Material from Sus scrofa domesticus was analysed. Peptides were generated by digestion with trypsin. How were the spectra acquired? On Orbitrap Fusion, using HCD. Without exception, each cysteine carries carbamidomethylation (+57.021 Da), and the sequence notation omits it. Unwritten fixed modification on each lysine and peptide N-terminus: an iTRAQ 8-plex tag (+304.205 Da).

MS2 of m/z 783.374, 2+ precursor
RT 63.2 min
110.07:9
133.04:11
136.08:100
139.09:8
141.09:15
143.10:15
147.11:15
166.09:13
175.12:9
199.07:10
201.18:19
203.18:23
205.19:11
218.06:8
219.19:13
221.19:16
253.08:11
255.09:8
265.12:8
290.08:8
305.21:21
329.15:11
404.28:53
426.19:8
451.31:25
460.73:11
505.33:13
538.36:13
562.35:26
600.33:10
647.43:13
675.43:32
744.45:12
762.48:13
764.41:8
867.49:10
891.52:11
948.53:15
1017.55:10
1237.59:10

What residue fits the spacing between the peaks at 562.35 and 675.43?
With a residue mass of 113.08, leucine or isoleucine (L/I) matches the gap of 113.08.

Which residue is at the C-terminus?
F = phenylalanine.

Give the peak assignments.
imm. C(cam) (133.04), imm. Y (136.08), y1+ (166.09), internal GC (218.06), internal CE (290.08), y2+ (329.15), b1+ (404.28), b2+ (505.33), b3+ (562.35), a4+ (647.43), b4+ (675.43), b5-H2O+ (744.45), b5+ (762.48), b6+ (891.52), b7+ (948.53), b9+ (1237.59)

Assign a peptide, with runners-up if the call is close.
VTGLSEGCEYF [near certain, 99%]

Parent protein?
Titin (A0A480SN35), residues 15703 to 15713 (other genes whose proteins hold it: 19).

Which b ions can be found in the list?
b1, b2, b3, b4, b5, b6, b7 and b9.